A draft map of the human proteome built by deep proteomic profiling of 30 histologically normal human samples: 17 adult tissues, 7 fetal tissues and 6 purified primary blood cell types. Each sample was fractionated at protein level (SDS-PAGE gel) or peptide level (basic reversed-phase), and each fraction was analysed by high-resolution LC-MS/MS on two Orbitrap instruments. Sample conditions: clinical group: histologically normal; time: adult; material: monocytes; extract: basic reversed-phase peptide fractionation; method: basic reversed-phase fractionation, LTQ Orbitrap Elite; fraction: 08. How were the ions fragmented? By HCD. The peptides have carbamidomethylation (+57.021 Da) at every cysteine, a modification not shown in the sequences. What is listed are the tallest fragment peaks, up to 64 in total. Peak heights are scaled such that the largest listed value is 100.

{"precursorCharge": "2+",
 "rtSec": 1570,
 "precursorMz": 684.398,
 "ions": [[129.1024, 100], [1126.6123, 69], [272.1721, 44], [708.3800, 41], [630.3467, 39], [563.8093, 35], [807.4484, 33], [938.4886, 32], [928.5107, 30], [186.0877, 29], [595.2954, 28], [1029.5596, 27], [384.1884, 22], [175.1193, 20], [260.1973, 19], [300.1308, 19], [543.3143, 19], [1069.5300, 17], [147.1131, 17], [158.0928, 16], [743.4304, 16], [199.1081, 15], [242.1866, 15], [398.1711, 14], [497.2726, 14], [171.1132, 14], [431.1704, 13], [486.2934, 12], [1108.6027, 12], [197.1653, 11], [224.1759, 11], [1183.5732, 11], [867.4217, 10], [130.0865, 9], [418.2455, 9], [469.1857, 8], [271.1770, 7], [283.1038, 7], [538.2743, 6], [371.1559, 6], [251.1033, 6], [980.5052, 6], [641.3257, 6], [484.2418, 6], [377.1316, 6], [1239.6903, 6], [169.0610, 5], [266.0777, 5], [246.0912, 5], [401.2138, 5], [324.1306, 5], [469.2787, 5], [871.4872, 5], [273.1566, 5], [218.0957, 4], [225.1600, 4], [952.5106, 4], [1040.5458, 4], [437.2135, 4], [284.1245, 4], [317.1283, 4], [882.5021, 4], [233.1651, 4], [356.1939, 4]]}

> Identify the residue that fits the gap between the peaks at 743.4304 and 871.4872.
Measured gap 128.0568 versus residue mass 128.0586: a match to glutamine (Q).

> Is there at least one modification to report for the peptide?
None to report.

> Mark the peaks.
y(1)-H2O (129.1024), y(1)-NH3 (130.0865), y(1) (147.1131), b(2)-H2O (224.1759), b(2)-NH3 (225.1600), b(2) (242.1866), y(2) (260.1973), internal GPE (284.1245), internal SGPE (371.1559), internal PTGQ (384.1884), y(4) (486.2934), internal PTGQI (497.2726), y(5) (543.3143), y(11)^2+ (563.8093), y(6) (630.3467), y(7) (743.4304), y(8) (871.4872), b(9) (882.5021), y(9) (928.5107), y(10) (1029.5596), b(11) (1108.6027), y(11) (1126.6123), y(12) (1239.6903)

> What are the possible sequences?
KLPTGQISGPEIK
Reliability: 99%

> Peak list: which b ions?
b2, b9 and b11.

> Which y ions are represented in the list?
y1, y2, y4, y5, y6, y7, y8, y9, y10, y11 and y12.

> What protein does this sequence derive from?
Neuroblast differentiation-associated protein AHNAK (AHNAK, Q09666), residues 5512 to 5524.